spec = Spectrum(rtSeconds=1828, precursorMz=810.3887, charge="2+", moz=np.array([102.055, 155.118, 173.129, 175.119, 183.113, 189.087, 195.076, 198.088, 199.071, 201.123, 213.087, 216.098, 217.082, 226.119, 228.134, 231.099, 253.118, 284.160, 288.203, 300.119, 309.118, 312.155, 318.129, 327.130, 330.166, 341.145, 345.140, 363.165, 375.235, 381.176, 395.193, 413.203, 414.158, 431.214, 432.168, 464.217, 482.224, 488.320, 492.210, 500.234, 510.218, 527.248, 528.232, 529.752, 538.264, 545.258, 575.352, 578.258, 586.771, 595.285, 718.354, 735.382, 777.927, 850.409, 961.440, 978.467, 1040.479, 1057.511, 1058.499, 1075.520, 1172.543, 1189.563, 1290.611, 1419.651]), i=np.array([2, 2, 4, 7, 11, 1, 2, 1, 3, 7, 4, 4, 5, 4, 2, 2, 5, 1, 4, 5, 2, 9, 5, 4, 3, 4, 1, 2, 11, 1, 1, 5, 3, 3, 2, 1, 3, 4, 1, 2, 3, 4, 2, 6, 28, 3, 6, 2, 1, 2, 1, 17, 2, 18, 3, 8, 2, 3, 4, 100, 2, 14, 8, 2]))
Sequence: LSETNPQDC[Carbamidomethyl]SLSLR (confidence 0.99)
Calculated monoisotopic mass: 1618.7621 Da
Observed mass: 1618.763 Da
Peak identities: y9 1075.52 | y9²⁺ 538.26 | y7 850.41 | y6 735.38 | y10 1189.56 | b2-H2O 183.11 | y3 375.24 | b3-H2O 312.16 | y8 978.47 | y11 1290.61 | y1 175.12 | b2 201.12 | y5 575.35 | y9-NH3²⁺ 529.75 | b4-H2O 413.20 | internal SET-H2O 300.12 | internal SE 217.08 | internal SET 318.13 | internal PQD 341.15 | internal PQ 226.12 | internal ETN-H2O 327.13 | a2 173.13 | y9-NH3 1058.50 | internal TN 216.10 | y2 288.20 | internal ET-H2O 213.09 | y4 488.32 | b5-H2O 527.25 | b4 431.21 | b5 545.26 | y8-NH3 961.44 | y9-H2O 1057.51 | b3 330.17 | internal SE-H2O 199.07 | y10-NH3 1172.54 | b5-NH3 528.23 | immonium E 102.06 | internal ET 231.10 | y10²⁺ 595.29 | y12 1419.65 | internal SE-CO 189.09 | internal ETN 345.14 | y6-NH3 718.35 | y10-NH3²⁺ 586.77 | internal TN-H2O 198.09

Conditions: These are HCD spectra. Sample: chemically synthesised peptides.